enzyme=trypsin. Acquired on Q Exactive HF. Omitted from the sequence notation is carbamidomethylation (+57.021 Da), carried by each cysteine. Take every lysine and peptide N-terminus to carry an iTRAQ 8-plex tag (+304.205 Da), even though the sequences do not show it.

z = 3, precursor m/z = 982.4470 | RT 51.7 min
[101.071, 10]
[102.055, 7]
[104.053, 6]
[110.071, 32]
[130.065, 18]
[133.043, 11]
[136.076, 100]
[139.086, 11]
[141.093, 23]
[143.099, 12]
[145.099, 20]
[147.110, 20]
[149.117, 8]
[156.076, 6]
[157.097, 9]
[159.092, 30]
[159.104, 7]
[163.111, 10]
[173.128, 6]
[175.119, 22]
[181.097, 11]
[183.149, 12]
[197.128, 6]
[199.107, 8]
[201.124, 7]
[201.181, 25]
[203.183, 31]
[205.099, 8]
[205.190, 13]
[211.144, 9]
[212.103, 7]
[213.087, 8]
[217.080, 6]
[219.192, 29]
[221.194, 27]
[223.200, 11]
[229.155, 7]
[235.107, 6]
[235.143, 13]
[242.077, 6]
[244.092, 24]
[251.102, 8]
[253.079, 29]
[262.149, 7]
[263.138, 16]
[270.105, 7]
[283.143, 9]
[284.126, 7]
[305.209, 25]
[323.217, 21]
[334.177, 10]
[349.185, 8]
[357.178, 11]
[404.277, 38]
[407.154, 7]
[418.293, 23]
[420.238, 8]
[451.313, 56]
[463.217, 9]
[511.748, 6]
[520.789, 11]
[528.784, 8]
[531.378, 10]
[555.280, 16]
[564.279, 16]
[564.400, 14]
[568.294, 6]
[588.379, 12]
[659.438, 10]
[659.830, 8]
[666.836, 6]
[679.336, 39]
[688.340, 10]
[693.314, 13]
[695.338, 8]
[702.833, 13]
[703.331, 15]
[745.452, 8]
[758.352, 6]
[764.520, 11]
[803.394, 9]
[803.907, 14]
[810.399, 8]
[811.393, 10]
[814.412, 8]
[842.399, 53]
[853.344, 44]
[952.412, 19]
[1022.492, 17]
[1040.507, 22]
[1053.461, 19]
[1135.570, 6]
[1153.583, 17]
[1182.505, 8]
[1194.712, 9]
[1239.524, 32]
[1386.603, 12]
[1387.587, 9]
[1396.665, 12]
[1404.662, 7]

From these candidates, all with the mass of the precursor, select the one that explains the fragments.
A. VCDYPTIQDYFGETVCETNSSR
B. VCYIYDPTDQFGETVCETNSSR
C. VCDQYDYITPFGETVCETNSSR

Candidate A.

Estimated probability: 99%
Labelled peaks: 136.076 = imm. Y; 842.399 = b4; 853.344 = y7; 679.336 = b3; 404.277 = b1; 1239.524 = y11; 1040.507 = b6; 175.119 = y1; 1053.461 = y9; 952.412 = y8; 1022.492 = b6-18; 1153.583 = b7; 555.280 = internal PTIQD; 564.279 = y5; 693.314 = y6; 1386.603 = y12; 1396.665 = b9; 357.178 = internal IQD; 133.043 = imm. C(cam); 101.071 = imm. Q; 463.217 = y4; 349.185 = y3; 1182.505 = y10; 262.149 = y2; 102.055 = imm. E; 407.154 = internal QDY; 1135.570 = b7-18